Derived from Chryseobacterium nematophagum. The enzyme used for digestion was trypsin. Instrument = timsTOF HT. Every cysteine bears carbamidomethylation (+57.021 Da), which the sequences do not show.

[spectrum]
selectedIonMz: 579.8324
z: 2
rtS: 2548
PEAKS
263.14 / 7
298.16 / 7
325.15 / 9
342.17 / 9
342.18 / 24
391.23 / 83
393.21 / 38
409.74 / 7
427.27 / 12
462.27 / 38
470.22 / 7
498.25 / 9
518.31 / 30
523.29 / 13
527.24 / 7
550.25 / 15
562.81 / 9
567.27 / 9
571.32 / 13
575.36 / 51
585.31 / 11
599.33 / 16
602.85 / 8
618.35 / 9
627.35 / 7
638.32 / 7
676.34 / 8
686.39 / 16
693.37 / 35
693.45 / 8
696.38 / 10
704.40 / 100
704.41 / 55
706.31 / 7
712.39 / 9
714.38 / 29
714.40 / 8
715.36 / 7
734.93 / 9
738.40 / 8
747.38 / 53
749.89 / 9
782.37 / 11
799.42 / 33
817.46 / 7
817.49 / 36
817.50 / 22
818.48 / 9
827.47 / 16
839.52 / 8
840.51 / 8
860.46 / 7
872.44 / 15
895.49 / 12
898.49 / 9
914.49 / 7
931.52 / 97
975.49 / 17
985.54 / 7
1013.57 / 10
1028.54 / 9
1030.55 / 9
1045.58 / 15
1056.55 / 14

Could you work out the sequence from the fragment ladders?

Given a precursor m/z of 579.8324 and a charge of 2+, the neutral mass equals 1157.650 Da.

Start at 19.018 (water plus a proton) and follow the y series from the C-terminus:
y(n) 391.23: +372.21 = an unread stretch
y(n) 462.27: +71.04 = A
y(n) 575.36: +113.09 = L/I
y(n) 704.40: +129.04 = E
y(n) 817.49: +113.09 = L/I
y(n) 931.52: +114.03 = N
y(n) 1045.58: +114.06 = N
Going from the last y ion to the whole peptide (MH+): 113.08 = L/I

Reading, N- to C-terminus: LNNLELA[372.21] (unresolved stretches are given as masses). L = Leu or Ile.

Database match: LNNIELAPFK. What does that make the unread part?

372.21 Da is PFK, whose residues add up to 372.216.
The peptide's calculated mass is 1157.644 Da.

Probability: 0.99
Interpreted peaks: y3 (391.23); y4 (462.27); y5 (575.36); y6 (704.40); y7 (817.49); y8 (931.52); y9 (1045.58); y9^2 (523.29); b3 (342.18); y6-H2O (686.39); y8-NH3 (914.49); y9-NH3 (1028.54); b3-NH3 (325.15); b5-NH3 (567.27); prec-NH3^2 (571.32)